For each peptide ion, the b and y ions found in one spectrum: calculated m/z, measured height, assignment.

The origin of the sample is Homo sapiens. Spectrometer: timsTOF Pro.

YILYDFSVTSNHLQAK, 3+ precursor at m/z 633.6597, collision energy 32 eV
277.15	35	b2
346.21	65	y3
390.24	94	b3
459.29	60	y4
499.27	77	y9^2
542.79	56	y10^2
596.35	71	y5
616.33	100	y11^2
668.33	73	b5
673.84	44	y12^2
710.39	44	y6
755.37	67	y13^2
797.43	59	y7
811.91	55	y14^2
898.47	74	y8
997.54	59	y9
1001.50	21	b8
1084.57	42	y10
1231.64	58	y11
1346.67	49	y12

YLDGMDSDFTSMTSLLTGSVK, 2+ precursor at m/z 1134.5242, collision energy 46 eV
392.18	73	b3
491.28	94	y5
580.24	66	b5
604.37	47	y6
695.27	8	b6
782.30	100	b7
897.33	50	b8
1123.60	74	y11
1371.72	40	y13
1573.78	51	y15

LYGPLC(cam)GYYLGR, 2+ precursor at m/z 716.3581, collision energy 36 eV
508.29	69	y4
671.35	89	y5
728.37	100	y6
888.40	79	y7
924.43	51	b8
1001.49	52	y8
1098.54	34	y9
1155.56	50	y10
1318.62	40	y11

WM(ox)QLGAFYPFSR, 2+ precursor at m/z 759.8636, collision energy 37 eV
334.12	26	b2
409.22	52	y3
462.18	30	b3
506.27	100	y4
575.26	52	b4
632.29	51	b5
669.34	4	y5
703.32	21	b6
816.40	28	y6
887.44	36	y7
944.46	37	y8
1057.55	48	y9
1185.61	61	y10
1332.64	30	y11

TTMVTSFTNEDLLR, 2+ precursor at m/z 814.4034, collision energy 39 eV
334.14	73	b3
433.21	89	b4
516.31	28	y4
534.26	50	b5
621.29	53	b6
645.36	72	y5
759.40	100	y6
860.45	53	y7
869.41	50	b8
1007.52	77	y8
1094.55	65	y9
1195.60	58	y10
1294.66	84	y11

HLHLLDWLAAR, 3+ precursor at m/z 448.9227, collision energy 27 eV
246.16	77	y2
317.19	100	y3
365.21	80	b6^2
388.21	74	b3
430.28	61	y4
501.29	42	b4
614.38	30	b5
616.36	57	y5
729.40	32	b6
731.38	57	y6
844.47	18	y7
915.48	28	b7
957.55	13	y8

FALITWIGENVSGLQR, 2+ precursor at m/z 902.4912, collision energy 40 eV
303.18	50	y2
332.20	32	b3
445.28	44	b4
473.28	44	y4
546.33	48	b5
560.32	35	y5
732.41	57	b6
773.43	44	y7
845.49	59	b7
902.47	37	y8
902.51	54	b8
959.49	100	y9
1072.57	50	y10
1258.65	33	y11
1359.70	66	y12

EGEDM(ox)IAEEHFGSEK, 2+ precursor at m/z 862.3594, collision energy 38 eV
420.21	100	y4
567.28	53	y5
691.26	65	b6
704.34	42	y6
833.38	59	y7
891.34	28	b8
962.42	52	y8
1033.46	44	y9
1146.54	54	y10
1157.44	30	b10
1408.60	64	y12

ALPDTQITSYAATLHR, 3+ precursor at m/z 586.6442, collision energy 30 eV
312.18	65	y2
334.70	67	y6^2
510.27	72	y9^2
526.31	100	y4
597.35	69	y5
668.38	51	y6
787.40	49	y14^2
831.45	43	y7
918.48	56	y8
1019.53	40	y9
1260.67	32	y11

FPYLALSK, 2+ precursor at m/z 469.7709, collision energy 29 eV
234.14	33	y2
245.13	33	b2
347.23	23	y3
408.19	30	b3
418.27	43	y4
521.28	29	b4
531.35	100	y5
592.31	51	b5
694.41	24	y6
791.47	72	y7
792.43	18	b7

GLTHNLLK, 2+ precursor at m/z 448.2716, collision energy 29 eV
272.16	80	b3
373.28	51	y3
409.22	74	b4
487.32	53	y4
523.26	97	b5
624.38	80	y5
636.35	100	b6
725.43	48	y6
749.43	96	b7
838.51	25	y7

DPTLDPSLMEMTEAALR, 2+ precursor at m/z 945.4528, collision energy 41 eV
314.13	27	b3
427.22	39	b4
430.28	100	y4
542.25	37	b5
639.30	27	b6
726.33	37	b7
839.41	32	b8
920.45	23	y8
1051.49	22	y9
1348.66	16	y12
1463.69	21	y13